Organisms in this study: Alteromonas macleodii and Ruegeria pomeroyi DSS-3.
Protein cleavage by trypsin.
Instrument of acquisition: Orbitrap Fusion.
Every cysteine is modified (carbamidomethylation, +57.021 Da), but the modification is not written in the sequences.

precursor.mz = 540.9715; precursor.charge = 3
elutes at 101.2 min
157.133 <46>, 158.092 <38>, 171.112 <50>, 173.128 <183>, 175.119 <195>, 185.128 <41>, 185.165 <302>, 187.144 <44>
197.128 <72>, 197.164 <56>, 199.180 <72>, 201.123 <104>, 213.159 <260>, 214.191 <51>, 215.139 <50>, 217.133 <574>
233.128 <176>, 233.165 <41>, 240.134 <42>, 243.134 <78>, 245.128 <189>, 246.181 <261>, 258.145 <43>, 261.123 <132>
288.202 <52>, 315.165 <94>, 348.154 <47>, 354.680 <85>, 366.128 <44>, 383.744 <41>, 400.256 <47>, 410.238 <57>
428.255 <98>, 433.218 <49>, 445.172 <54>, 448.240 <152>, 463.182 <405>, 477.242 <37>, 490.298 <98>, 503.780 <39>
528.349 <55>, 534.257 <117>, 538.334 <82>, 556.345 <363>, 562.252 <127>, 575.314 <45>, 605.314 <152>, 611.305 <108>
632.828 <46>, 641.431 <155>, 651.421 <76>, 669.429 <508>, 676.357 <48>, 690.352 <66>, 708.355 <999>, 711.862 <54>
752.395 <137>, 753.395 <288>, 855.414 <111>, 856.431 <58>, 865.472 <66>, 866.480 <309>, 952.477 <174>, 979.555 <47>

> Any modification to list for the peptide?
No reportable modification.

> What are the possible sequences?
KIGSIGIPFPYSDVK
ID confidence: 0.99

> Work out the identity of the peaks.
* 214.191 = a(2)
* 240.134 = int IGS-H2O
* 246.181 = y(2)
* 258.145 = int IGS
* 315.165 = int GSIG
* 348.154 = int PYS
* 354.680 = y(6)++
* 366.128 = int YSD
* 383.744 = b(8)++
* 448.240 = y(4)
* 463.182 = int PYSD
* 528.349 = a(6)
* 538.334 = b(6)-H2O
* 556.345 = b(6)
* 562.252 = int PYSDV
* 611.305 = y(5)
* 641.431 = a(7)
* 651.421 = b(7)-H2O
* 669.429 = b(7)
* 708.355 = y(6)
* 952.477 = y(8)

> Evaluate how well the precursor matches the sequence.
Taking 540.9714 as the calculated m/z, the error equals +0.2 ppm.

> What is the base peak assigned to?
At m/z 708.355: y(6), corresponding to the last 6 residues (PYSDVK), charge 1+.